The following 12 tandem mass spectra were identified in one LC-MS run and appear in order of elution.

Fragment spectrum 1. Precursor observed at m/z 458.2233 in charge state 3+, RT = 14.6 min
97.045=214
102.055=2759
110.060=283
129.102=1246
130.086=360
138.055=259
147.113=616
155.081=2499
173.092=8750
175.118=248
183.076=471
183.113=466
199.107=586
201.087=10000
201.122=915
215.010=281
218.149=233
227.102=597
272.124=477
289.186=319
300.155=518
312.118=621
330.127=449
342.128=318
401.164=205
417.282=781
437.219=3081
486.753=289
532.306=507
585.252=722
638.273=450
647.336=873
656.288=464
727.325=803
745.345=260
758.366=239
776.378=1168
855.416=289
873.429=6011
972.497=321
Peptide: AEAEVPEDDKAAK, confident
Labelled peaks:
- 102.055: Imm-E
- 129.102: y1-H2O
- 130.086: y1-NH3
- 147.113: y1
- 173.092: a2
- 183.076: b2-H2O
- 199.107: PE-CO internal
- 201.087: b2
- 201.122: y2-NH3
- 218.149: y2
- 227.102: PE internal
- 272.124: b3
- 289.186: y3
- 300.155: AEV internal
- 312.118: EAE-H2O internal
- 330.127: EAE internal
- 342.128: PED internal
- 401.164: b4
- 417.282: y4
- 437.219: y8++
- 486.753: y9++
- 532.306: y5
- 585.252: PEDDK internal
- 647.336: y6
- 656.288: PEDDKA internal
- 758.366: y7-H2O
- 776.378: y7
- 855.416: y8-H2O
- 873.429: y8
- 972.497: y9

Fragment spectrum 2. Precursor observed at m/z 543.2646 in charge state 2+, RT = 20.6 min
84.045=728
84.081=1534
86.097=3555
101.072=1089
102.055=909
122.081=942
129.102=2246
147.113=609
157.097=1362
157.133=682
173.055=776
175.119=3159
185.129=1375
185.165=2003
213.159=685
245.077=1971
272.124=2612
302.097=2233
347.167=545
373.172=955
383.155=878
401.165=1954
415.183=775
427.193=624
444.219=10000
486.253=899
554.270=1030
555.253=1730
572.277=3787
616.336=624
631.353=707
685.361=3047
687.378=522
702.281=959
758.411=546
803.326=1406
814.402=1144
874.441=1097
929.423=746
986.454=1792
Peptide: VGDEIQPGDR, confident
Labelled peaks:
- 84.045: Imm-E-H2O
- 86.097: Imm-L/I
- 101.072: Imm-Q
- 102.055: Imm-E
- 129.102: a2
- 157.097: b2
- 173.055: GD internal
- 175.119: y1
- 245.077: DE internal
- 272.124: b3
- 302.097: GDE internal
- 347.167: y3
- 373.172: a4
- 383.155: b4-H2O
- 401.165: b4
- 415.183: GDEI internal
- 427.193: y4-NH3
- 444.219: y4
- 554.270: y5-H2O
- 555.253: y5-NH3
- 572.277: y5
- 685.361: y6
- 814.402: y7
- 929.423: y8
- 986.454: y9

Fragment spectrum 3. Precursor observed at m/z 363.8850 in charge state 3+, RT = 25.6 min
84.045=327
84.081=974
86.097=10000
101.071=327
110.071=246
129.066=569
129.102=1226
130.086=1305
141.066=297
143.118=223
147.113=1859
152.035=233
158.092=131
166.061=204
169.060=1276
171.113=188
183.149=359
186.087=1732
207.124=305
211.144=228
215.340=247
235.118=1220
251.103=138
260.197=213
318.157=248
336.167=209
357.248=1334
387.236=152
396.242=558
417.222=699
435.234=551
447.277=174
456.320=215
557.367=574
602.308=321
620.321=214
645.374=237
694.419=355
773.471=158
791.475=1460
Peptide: IGQPHTVPIK, confident
Labelled peaks:
- 84.045: Imm-Q-NH3
- 84.081: Imm-K-NH3
- 86.097: Imm-L/I
- 101.071: Imm-Q
- 110.071: Imm-H
- 129.102: y1-H2O
- 130.086: y1-NH3
- 143.118: a2
- 147.113: y1
- 158.092: GQ-CO internal
- 171.113: b2
- 183.149: PI-CO internal
- 186.087: GQ internal
- 207.124: PH-CO internal
- 211.144: PI internal
- 235.118: PH internal
- 260.197: y2
- 318.157: PHT-H2O internal
- 336.167: PHT internal
- 357.248: y3
- 387.236: y7-H2O++
- 396.242: y7++
- 435.234: PHTV internal
- 456.320: y4
- 557.367: y5
- 645.374: PHTVPI internal
- 694.419: y6
- 773.471: y7-H2O
- 791.475: y7

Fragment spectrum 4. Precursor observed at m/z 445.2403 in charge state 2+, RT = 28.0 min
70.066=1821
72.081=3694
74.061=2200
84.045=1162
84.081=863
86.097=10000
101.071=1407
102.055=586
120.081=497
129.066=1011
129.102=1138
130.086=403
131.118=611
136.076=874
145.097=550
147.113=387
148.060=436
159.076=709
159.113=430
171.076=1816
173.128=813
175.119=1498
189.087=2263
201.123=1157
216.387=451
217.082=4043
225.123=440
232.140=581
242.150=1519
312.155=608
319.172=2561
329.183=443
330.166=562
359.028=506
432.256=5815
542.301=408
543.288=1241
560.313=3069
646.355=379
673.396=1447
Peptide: TDLQLSGR, confident
Labelled peaks:
- 74.061: a1
- 84.045: Imm-Q-NH3
- 86.097: Imm-L/I
- 101.071: Imm-Q
- 173.128: LS-CO internal
- 175.119: y1
- 189.087: a2
- 201.123: LS internal
- 217.082: b2
- 232.140: y2
- 242.150: LQ internal
- 312.155: b3-H2O
- 319.172: y3
- 329.183: QLS internal
- 330.166: b3
- 432.256: y4
- 542.301: y5-H2O
- 543.288: y5-NH3
- 560.313: y5
- 673.396: y6

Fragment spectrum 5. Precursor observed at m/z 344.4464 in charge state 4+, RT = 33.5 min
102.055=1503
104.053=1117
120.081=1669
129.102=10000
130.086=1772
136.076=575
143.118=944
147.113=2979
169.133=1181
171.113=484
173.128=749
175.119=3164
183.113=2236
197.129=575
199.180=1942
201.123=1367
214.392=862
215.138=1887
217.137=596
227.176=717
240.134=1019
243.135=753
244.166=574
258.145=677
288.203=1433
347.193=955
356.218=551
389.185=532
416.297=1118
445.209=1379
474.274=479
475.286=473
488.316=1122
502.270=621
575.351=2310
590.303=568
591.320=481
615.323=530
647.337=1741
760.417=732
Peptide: LMKEILGDKAEK, confident
Labelled peaks:
- 102.055: Imm-E
- 104.053: Imm-M
- 129.102: y1-H2O
- 130.086: y1-NH3
- 147.113: y1
- 217.137: a2
- 258.145: y2-H2O
- 347.193: y3
- 356.218: EIL internal
- 389.185: MKE internal
- 474.274: a4
- 475.286: y4
- 502.270: b4
- 590.303: y5
- 647.337: y6
- 760.417: y7

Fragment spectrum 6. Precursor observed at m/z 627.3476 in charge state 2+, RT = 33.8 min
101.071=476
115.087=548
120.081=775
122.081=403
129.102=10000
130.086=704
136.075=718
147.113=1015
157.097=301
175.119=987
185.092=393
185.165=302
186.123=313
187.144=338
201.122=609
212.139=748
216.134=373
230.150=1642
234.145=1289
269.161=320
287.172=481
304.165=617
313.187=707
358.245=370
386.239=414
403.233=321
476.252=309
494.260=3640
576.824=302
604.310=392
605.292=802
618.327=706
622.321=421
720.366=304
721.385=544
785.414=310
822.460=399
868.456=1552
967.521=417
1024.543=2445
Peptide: TKGVFVQPYSK, confident
Labelled peaks:
- 101.071: Imm-Q
- 120.081: Imm-F
- 129.102: y1-H2O
- 130.086: y1-NH3
- 136.075: Imm-Y
- 147.113: y1
- 157.097: GV internal
- 186.123: KG internal
- 212.139: b2-H2O
- 216.134: y2-H2O
- 230.150: b2
- 234.145: y2
- 269.161: b3-H2O
- 287.172: b3
- 304.165: GVF internal
- 358.245: a4
- 386.239: b4
- 403.233: GVFV internal
- 476.252: y4-H2O
- 494.260: y4
- 576.824: y10++
- 604.310: y5-H2O
- 605.292: y5-NH3
- 622.321: y5
- 721.385: y6
- 868.456: y7
- 967.521: y8
- 1024.543: y9

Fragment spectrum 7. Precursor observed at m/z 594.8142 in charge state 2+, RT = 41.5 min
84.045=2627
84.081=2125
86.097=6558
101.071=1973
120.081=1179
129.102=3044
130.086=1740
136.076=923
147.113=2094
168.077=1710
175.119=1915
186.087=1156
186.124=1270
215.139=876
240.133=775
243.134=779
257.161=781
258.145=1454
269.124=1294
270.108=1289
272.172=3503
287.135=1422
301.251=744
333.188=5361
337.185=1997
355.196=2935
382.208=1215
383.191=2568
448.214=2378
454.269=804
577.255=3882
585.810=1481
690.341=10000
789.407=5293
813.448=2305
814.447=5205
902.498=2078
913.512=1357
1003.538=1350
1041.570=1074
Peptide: QGTLVLEDGTR, confident
Labelled peaks:
- 84.045: Imm-E-H2O
- 86.097: Imm-L/I
- 101.071: a1
- 168.077: b2-H2O
- 175.119: y1
- 186.087: b2
- 215.139: TL internal
- 243.134: LE internal
- 269.124: b3-H2O
- 270.108: b3-NH3
- 287.135: b3
- 333.188: y3
- 382.208: b4-H2O
- 383.191: b4-NH3
- 448.214: y4
- 577.255: y5
- 585.810: precursor-H2O++
- 690.341: y6
- 789.407: y7
- 902.498: y8
- 1003.538: y9

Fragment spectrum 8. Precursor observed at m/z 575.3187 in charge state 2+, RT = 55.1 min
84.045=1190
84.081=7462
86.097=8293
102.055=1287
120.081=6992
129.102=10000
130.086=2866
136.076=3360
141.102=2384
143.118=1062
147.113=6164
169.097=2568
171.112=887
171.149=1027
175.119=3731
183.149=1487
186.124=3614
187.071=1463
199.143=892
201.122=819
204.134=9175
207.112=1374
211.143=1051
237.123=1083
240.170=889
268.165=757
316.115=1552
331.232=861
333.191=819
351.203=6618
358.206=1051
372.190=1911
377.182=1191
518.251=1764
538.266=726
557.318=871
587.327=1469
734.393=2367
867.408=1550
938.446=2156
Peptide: KLEQLPM[Oxidation]FK, probable
Labelled peaks:
- 84.045: Imm-E-H2O
- 84.081: Imm-K-NH3
- 86.097: Imm-L/I
- 102.055: Imm-E
- 120.081: Imm-F
- 129.102: y1-H2O
- 130.086: y1-NH3
- 147.113: y1
- 538.266: y4

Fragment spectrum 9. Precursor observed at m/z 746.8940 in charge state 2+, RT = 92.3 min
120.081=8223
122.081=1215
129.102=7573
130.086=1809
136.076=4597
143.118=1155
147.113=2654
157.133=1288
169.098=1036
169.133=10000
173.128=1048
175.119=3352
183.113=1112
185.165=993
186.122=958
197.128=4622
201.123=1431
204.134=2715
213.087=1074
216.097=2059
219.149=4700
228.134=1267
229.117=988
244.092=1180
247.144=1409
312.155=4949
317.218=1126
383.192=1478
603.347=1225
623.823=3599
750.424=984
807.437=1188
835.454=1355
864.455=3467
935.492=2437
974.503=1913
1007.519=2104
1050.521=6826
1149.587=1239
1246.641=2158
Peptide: FVPVDAGGFGSAALGK, confident
Labelled peaks:
- 120.081: Imm-F
- 129.102: y1-H2O
- 130.086: y1-NH3
- 147.113: y1
- 169.133: VP-CO internal
- 186.122: y2-H2O
- 197.128: VP internal
- 204.134: y2
- 216.097: GSA internal
- 219.149: a2
- 244.092: DAG internal
- 247.144: b2
- 312.155: PVD internal
- 317.218: y3
- 383.192: PVDA internal
- 603.347: y7
- 623.823: y14++
- 807.437: y9
- 864.455: y10
- 935.492: y11
- 1050.521: y12
- 1149.587: y13
- 1246.641: y14

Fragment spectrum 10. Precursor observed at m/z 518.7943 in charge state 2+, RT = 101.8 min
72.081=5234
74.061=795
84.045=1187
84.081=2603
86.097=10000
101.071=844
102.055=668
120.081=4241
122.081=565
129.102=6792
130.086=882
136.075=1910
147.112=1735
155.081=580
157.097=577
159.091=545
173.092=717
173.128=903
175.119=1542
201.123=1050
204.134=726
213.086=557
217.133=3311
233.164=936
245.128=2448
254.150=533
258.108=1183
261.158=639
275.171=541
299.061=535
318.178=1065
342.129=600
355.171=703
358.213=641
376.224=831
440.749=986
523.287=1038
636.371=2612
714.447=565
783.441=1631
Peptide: GVPFLFTAGK, confident
Labelled peaks:
- 72.081: Imm-V
- 74.061: Imm-T
- 84.081: Imm-K-NH3
- 86.097: Imm-L/I
- 120.081: Imm-F
- 129.102: a2
- 130.086: y1-NH3
- 147.112: y1
- 155.081: TA-H2O internal
- 157.097: b2
- 173.092: TA internal
- 204.134: y2
- 217.133: PF-CO internal
- 233.164: FL-CO internal
- 245.128: PF internal
- 254.150: b3
- 261.158: FL internal
- 275.171: y3
- 358.213: y4-H2O
- 440.749: y8++
- 523.287: y5
- 636.371: y6
- 783.441: y7

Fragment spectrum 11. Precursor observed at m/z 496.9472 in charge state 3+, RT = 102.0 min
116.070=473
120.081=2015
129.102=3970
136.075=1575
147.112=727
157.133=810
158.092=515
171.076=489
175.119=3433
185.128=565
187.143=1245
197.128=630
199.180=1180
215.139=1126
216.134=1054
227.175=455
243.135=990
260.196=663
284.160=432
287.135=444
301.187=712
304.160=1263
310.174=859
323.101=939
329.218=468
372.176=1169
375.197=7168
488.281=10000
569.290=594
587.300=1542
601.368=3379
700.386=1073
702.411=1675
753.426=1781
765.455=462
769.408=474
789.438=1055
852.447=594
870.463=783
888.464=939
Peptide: SKIEELSTLLAER, confident
Labelled peaks:
- 157.133: LA-CO internal
- 158.092: y1-NH3
- 175.119: y1
- 185.128: LA internal
- 187.143: TL-CO internal
- 197.128: TL-H2O internal
- 199.180: LL-CO internal
- 215.139: TL internal
- 216.134: b2
- 227.175: LL internal
- 243.135: IE internal
- 287.135: y2-NH3
- 301.187: y5++
- 304.160: y2
- 329.218: b3
- 372.176: IEE internal
- 375.197: y3
- 488.281: y4
- 569.290: b5-H2O
- 587.300: b5
- 601.368: y5
- 700.386: b6
- 702.411: y6
- 769.408: b7-H2O
- 789.438: y7
- 888.464: b8

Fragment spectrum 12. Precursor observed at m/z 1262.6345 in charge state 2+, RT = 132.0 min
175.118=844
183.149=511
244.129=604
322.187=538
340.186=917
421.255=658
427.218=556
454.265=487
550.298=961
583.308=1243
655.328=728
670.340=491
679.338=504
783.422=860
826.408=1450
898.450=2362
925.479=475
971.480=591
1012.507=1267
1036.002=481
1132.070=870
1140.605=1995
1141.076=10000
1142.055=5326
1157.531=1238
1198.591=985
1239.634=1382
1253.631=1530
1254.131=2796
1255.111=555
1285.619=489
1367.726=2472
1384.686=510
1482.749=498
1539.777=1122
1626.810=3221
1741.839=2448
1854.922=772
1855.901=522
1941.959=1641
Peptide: KDPLESIDSGDKVQSVFEEVFR, confident
Labelled peaks:
- 175.118: y1
- 244.129: b2
- 322.187: y2
- 340.186: PLE internal
- 421.255: y3
- 427.218: PLES internal
- 454.265: b4
- 550.298: y4
- 583.308: b5
- 655.328: PLESID internal
- 670.340: b6
- 679.338: y5
- 783.422: b7
- 826.408: y6
- 898.450: b8
- 925.479: y7
- 971.480: y17++
- 1012.507: y8
- 1036.002: y18++
- 1132.070: y20-H2O++
- 1141.076: y20++
- 1157.531: b11
- 1198.591: y21++
- 1239.634: y10
- 1253.631: precursor-H2O++
- 1254.131: precursor-H2O++ iso1
- 1285.619: b12
- 1367.726: y11
- 1384.686: b13
- 1482.749: y12
- 1539.777: y13
- 1626.810: y14
- 1741.839: y15
- 1854.922: y16
- 1941.959: y17

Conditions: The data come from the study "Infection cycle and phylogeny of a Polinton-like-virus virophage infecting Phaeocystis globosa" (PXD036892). The sample: method: Q Exactive HF. Digestion protease: trypsin. Ion dissociation was performed by HCD.